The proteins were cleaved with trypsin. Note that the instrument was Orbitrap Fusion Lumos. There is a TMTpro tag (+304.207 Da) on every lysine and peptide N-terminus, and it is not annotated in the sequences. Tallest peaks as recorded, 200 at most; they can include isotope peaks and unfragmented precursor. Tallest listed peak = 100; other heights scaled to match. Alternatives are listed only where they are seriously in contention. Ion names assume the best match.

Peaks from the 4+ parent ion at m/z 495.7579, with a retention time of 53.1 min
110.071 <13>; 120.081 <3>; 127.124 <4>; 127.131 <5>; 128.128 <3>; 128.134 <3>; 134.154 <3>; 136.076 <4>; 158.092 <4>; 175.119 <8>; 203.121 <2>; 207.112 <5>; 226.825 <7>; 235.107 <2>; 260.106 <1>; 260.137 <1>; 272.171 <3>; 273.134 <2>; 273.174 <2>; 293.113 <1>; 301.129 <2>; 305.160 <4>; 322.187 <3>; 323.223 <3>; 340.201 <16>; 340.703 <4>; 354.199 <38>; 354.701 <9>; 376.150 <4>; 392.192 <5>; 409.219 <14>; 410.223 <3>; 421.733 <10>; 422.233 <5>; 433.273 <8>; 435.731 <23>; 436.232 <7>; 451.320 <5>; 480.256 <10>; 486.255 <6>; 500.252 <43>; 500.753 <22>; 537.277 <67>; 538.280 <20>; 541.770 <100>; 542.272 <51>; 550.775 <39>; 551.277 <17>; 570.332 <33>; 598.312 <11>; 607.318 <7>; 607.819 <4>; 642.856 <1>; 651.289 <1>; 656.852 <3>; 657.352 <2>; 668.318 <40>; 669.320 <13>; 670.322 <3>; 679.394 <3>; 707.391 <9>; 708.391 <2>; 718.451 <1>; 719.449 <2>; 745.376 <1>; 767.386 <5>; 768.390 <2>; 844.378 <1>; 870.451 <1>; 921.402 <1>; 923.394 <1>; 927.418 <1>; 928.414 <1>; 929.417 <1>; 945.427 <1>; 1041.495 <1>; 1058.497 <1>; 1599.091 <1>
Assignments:
imm(H) 110.071
imm(F) 120.081
reporter ion 127.124
reporter ion 127.131
reporter ion 128.128
reporter ion 128.134
reporter ion 134.154
imm(Y) 136.076
y1-NH3 158.092
y1 175.119
internal SF-CO 207.112
internal SF 235.107
internal MGA 260.106
y5-H2O²⁺ 260.137
internal HY-CO 273.134
internal YE 293.113
internal HY 301.129
y2-NH3 305.160
y2 322.187
b3²⁺ 354.199
b3²⁺ M+1 354.701
y3-NH3 392.192
y3 409.219
y3 M+1 410.223
b1 433.273
b4²⁺ 435.731
b4²⁺ M+1 436.232
y4 480.256
b5²⁺ 500.252
b5²⁺ M+1 500.753
y5 537.277
y5 M+1 538.280
b6-H2O²⁺ 541.770
b6-H2O²⁺ M+1 542.272
b6²⁺ 550.775
b6²⁺ M+1 551.277
b2 570.332
b7-H2O²⁺ 598.312
b7²⁺ 607.318
b7²⁺ M+1 607.819
y6-NH3 651.289
b8²⁺ 656.852
b8²⁺ M+1 657.352
y6 668.318
y6 M+1 669.320
y6 M+2 670.322
a3 679.394
b3 707.391
b3 M+1 708.391
y7 767.386
y7 M+1 768.390
b4 870.451
Top hit: QHHYETIVMGASFR
How sure: almost certain, 99%
Mass error: +0.9 ppm
Matched intensity: 90%
Cleavages seen: 13 of 13
Neutral mass: 1979.002 Da
Order not fixed by the main ion series: none